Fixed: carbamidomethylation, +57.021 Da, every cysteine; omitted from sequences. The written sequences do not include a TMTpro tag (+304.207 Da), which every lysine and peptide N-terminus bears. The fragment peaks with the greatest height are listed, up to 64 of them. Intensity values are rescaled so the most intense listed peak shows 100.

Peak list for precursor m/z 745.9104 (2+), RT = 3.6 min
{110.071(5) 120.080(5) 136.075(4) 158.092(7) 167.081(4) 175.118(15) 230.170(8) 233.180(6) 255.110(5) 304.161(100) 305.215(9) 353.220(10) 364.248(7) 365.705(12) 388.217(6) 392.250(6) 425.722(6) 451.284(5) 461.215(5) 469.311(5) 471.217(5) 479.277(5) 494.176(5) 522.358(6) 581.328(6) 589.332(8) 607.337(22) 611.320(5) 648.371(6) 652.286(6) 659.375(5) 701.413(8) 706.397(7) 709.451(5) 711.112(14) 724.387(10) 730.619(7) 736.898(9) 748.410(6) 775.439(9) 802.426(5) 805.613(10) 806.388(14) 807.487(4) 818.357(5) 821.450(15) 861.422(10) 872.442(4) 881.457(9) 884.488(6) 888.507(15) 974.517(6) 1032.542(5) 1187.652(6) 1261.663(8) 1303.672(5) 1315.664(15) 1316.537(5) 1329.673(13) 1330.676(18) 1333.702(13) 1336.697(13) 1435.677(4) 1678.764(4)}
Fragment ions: 158.092 [y1-NH3]; 175.118 [y1]; 304.161 [y2]; 305.215 [cleaved tag]; 353.220 [PALA internal]; 364.248 [a1]; 392.250 [b1]; 451.284 [a2]; 479.277 [b2]; 581.328 [PALALD internal]; 589.332 [b3-H2O]; 607.337 [b3]; 736.898 [parent-H2O²⁺]; 884.488 [y8]; 888.507 [b6]; 1187.652 [b9]
What it could be:
1. SSQPALALDER - 0.99
Elemental formula: C57[13C]7H108N16[15N]2O22
Mass error: +0.1 ppm
Matched intensity: 39%
Backbone bonds with an ion: 6 of 10
Protein: Microtubule-associated protein 1B (MAP1B, P46821)
Residues: 1485-1495
Species: Homo sapiens

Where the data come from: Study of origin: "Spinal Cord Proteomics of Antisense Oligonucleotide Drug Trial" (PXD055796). The sample originates from Homo sapiens. The sample: run type: fraction series; material: spinal cord tissue; extract: high-pH reversed-phase peptide fraction; fraction: 54. Proteolytic enzyme: trypsin. Peptides were fragmented with HCD and the spectra were recorded on Orbitrap Astral.